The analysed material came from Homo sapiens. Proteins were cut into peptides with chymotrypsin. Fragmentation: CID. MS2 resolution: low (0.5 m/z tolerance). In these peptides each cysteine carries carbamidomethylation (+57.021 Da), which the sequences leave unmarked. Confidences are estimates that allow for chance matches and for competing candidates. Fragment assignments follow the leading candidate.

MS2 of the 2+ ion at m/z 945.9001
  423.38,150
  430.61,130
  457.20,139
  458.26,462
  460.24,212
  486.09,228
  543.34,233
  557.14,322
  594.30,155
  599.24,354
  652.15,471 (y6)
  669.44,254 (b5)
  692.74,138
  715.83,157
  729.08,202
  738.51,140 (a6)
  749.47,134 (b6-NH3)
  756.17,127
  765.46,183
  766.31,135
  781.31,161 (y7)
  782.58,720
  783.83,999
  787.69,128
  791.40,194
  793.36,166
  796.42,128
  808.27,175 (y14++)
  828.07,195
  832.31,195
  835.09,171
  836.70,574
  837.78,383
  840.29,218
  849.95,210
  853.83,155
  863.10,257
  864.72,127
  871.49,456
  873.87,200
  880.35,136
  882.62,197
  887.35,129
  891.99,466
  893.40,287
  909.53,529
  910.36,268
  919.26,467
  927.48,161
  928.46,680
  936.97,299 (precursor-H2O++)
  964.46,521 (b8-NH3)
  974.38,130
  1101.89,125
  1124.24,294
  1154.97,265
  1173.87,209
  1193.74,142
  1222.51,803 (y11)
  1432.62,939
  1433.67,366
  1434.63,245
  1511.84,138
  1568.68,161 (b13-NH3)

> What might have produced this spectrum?
QFQHQPSQEECEGSSL
Confidence: 99%